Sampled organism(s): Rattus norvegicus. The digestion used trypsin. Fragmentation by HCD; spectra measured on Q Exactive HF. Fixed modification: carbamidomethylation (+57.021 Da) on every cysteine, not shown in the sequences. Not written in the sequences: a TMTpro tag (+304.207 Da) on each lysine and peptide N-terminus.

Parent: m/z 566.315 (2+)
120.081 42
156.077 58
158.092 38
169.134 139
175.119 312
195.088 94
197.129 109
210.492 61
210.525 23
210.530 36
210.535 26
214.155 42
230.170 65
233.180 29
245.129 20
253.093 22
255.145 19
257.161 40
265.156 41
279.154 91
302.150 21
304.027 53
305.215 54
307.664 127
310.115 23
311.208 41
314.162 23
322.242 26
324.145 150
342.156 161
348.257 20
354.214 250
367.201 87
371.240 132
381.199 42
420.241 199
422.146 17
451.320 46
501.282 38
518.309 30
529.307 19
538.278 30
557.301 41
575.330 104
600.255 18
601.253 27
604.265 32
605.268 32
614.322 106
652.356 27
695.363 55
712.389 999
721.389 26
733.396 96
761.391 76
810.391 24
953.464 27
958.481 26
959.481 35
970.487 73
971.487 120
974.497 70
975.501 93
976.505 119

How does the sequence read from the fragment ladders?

Precursor m/z 566.315 at 2+ works out to 1130.615 Da neutral mass.

y ladder, read from the C-terminal end, beginning with water plus a proton (19.018):
y1 175.119: +156.101 = R
y3 371.240: +196.121 = a gap (could be P + V, in either order)
y4 518.309: +147.069 = F
y5 575.330: +57.021 = G
y6 712.389: +137.059 = H
From the final y ion to the full peptide (MH+): 419.23 = D with the terminal +304.21

b series | from N-terminus | start H+ (1.007):
b1 420.241: +419.234 = D with the terminal +304.21
b2 557.301: +137.060 = H
b3 614.322: +57.021 = G
b4 761.391: +147.069 = F
Between the last b ion and the whole peptide (MH+ - H2O): 352.22 = a gap, left open

Combined: DHGF[196.121]R. These steps give only the mass of each gap.

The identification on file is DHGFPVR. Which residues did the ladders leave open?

Gap 196.121 -> PV (196.121)
Calculated mass 1130.616 Da; observed 1130.615 Da.

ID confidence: 0.99
Marked peaks: [(120.081, "imm(F)"), (158.092, "y1-17"), (169.134, "PV-28 internal"), (175.119, "y1"), (195.088, "HG internal"), (197.129, "PV internal"), (245.129, "FP internal"), (257.161, "y2-17"), (302.150, "GFP internal"), (305.215, "cleaved tag"), (342.156, "HGF internal"), (354.214, "y3-17"), (371.240, "y3"), (381.199, "b4^2"), (420.241, "b1"), (501.282, "y4-17"), (518.309, "y4"), (529.307, "a2"), (557.301, "b2"), (575.330, "y5"), (614.322, "b3"), (695.363, "y6-17"), (712.389, "y6"), (733.396, "a4"), (761.391, "b4")]